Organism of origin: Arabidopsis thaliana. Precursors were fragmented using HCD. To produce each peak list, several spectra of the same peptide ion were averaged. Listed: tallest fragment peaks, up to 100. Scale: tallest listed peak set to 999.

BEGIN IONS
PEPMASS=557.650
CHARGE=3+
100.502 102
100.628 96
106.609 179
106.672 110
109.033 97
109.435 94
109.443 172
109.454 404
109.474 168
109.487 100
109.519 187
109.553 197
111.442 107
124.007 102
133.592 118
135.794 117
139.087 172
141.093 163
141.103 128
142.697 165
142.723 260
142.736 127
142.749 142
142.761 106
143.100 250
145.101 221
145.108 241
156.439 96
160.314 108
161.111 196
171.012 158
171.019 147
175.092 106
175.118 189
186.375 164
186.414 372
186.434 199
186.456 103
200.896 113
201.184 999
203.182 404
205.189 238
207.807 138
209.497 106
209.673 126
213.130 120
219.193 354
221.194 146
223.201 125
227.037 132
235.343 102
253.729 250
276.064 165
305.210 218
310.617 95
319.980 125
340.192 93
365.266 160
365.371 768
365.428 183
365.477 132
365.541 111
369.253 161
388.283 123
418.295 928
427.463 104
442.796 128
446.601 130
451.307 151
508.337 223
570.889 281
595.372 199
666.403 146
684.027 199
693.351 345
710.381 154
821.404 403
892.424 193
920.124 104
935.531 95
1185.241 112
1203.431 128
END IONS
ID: [iTRAQ8plex]-LC[Carbamidomethyl]DQALASGK[iTRAQ8plex]
Certainty: confident, 99%
Mods: an iTRAQ 8-plex tag on the N-terminus, carbamidomethylation on C2 and an iTRAQ 8-plex tag on K10; Calculated mass: 1669.9283 Da; Organism: Arabidopsis thaliana
Annotation: {"y(1)": 451.307, "y(2)": 508.337, "y(3)": 595.372, "y(4)": 666.403, "b(1)": 418.295, "b(3)": 693.351, "b(4)": 821.404, "cleaved tag": 305.210}